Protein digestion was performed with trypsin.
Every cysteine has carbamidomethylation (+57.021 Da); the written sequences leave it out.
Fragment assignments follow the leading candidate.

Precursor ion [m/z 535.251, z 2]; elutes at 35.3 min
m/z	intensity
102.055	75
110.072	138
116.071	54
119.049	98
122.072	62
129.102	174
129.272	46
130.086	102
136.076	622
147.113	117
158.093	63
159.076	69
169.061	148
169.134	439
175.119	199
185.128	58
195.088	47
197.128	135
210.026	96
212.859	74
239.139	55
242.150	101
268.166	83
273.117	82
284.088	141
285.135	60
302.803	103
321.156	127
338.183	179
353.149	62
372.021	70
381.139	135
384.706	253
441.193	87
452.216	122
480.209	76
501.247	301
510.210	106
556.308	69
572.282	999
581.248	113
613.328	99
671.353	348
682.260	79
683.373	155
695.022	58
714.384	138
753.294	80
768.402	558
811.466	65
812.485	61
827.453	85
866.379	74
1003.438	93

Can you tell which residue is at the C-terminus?
R, arginine.

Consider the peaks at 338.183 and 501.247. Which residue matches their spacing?
Spacing 163.064 -> tyrosine (Y), residue mass 163.063.

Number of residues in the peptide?
The peptide is 9 residues long.

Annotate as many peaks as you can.
102.055 -> a1, 136.076 -> imm Y, 158.093 -> y1-NH3, 159.076 -> a2, 169.061 -> b2-H2O, 169.134 -> int. PV-CO, 175.119 -> y1, 197.128 -> int. PV, 268.166 -> int. PVA, 284.088 -> b3-H2O, 321.156 -> y2-NH3, 338.183 -> y2, 381.139 -> b4-H2O, 384.706 -> y6 2+, 480.209 -> b5-H2O, 501.247 -> y3, 572.282 -> y4, 671.353 -> y5, 768.402 -> y6

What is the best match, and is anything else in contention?
EGDPVAYYR (near certain)